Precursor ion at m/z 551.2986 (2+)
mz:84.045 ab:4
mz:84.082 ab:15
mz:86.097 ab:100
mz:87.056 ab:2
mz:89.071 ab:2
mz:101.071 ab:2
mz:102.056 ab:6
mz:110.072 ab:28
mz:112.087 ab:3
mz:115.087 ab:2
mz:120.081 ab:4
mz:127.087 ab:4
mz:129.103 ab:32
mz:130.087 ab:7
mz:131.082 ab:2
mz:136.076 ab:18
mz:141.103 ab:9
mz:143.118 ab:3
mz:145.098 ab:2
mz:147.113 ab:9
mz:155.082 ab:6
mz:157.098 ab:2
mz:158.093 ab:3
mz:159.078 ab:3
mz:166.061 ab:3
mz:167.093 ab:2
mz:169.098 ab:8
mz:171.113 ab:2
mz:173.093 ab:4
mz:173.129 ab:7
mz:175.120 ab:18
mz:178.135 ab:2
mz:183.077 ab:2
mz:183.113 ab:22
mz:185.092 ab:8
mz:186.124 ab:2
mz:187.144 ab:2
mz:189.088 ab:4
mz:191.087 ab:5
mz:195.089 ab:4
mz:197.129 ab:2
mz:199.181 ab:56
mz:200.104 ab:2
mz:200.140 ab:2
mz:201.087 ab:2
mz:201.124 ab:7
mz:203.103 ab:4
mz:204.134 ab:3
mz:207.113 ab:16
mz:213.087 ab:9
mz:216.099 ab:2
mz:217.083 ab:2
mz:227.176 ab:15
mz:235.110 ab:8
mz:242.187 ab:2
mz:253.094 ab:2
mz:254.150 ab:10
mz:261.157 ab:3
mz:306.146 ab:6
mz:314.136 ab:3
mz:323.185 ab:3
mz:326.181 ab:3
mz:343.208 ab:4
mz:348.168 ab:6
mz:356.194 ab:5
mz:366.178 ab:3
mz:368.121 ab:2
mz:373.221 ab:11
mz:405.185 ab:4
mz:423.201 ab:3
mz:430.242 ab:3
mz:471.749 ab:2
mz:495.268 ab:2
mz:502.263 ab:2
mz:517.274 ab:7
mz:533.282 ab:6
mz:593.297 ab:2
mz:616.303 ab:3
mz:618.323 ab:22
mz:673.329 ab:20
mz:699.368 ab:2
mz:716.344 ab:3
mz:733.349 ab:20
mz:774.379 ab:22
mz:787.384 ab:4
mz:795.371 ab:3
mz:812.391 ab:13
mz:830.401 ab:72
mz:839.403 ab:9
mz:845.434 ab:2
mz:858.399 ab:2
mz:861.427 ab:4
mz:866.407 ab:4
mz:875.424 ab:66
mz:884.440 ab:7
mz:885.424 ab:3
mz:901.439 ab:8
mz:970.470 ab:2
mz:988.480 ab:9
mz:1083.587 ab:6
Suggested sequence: LITTGNEPTR
Posterior probability: 99%
Mods: none
Elemental formula: C46H80N14O17
Theoretical neutral mass: 1100.5826 Da
Precursor mass error: +0.1 ppm
Share of listed intensity explained: 38%
Backbone bonds with an ion: 7 of 9
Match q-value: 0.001
Taxon: Streptomyces rimosus
Measured neutral mass: 1100.583 Da
Cleavage: one end was not made by the enzyme
Fragment ions:
- y1, 175.120
- y3, 373.221
- y4, 502.263
- y5, 616.303
- y6, 673.329
- y7, 774.379
- y8, 875.424
- b2, 227.176
- y1-NH3, 158.093
- y3-NH3, 356.194
- y8-NH3, 858.399
- a2, 199.181
- imm(E-H2O), 84.045
- imm(L/I), 86.097
- imm(N), 87.056
- imm(E), 102.056
- imm(R-NH3), 112.087

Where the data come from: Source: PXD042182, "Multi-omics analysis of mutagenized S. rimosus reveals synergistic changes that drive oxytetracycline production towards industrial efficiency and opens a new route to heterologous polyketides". Origin (species): Streptomyces rimosus subsp. rimosus. Sample conditions: material: cells. Proteins were digested with trypsin. Data acquired on Q Exactive HF. Where isotope peaks gave a fragment's charge, it was converted to its singly charged m/z.